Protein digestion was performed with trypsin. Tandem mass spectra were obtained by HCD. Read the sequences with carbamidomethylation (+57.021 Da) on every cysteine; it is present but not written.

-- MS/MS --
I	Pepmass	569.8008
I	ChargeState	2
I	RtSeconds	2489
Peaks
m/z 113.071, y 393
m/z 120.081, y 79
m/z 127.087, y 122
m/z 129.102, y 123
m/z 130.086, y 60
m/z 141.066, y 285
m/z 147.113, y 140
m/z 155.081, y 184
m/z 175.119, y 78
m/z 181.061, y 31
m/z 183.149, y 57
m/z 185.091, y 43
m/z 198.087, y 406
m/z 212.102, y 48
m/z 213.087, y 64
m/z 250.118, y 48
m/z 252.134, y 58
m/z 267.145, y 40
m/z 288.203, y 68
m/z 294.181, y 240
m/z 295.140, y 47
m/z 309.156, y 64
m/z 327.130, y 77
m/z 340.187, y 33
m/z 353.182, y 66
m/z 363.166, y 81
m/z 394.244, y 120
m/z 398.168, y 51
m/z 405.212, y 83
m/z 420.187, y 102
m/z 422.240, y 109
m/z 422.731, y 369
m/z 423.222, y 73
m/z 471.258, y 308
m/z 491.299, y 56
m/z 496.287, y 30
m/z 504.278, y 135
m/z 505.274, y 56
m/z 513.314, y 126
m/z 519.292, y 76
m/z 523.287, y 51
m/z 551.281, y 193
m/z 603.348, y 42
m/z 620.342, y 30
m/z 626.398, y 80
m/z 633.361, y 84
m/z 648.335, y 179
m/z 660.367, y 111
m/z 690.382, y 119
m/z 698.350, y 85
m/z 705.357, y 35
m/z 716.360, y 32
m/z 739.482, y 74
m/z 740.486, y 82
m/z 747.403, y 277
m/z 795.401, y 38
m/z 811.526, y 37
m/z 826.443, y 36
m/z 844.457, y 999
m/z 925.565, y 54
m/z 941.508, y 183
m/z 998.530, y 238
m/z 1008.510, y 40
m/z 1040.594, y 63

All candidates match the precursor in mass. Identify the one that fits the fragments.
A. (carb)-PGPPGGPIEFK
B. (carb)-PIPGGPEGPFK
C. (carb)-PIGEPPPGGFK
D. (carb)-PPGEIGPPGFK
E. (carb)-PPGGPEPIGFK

Result: A, (carb)-PGPPGGPIEFK.

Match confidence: confident
Matched peaks: 844.457 y8+ | 198.087 b2+ | 113.071 a1+ | 422.731 y8++ | 471.258 y9++ | 141.066 b1+ | 747.403 y7+ | 294.181 y2+ | 998.530 y10+ | 551.281 int(PGGPIE) | 155.081 int(GP) | 941.508 y9+ | 147.113 y1+ | 129.102 y1-H2O+ | 127.087 int(GP-CO) | 690.382 y6+ | 422.240 int(PGGPI) | 633.361 y5+ | 405.212 y3-H2O+ | 120.081 immonium F | 519.292 int(PPGGPI) | 423.222 y3+ | 309.156 int(GPPG) | 130.086 y1-NH3+ | 252.134 int(GPP) | 212.102 int(PGG) | 295.140 b3+ | 267.145 a3+ | 826.443 y8-H2O+ | 340.187 int(PIE)
Probable second peptide in the scan: PDNALLPAGLR, charge 2, m/z 568.83; its peaks: 175.119 y1+ | 213.087 b2+ | 288.203 y2+ | 327.130 b3+ | 398.168 b4+ | 513.314 y5+ | 626.398 y6+ | 739.482 y7+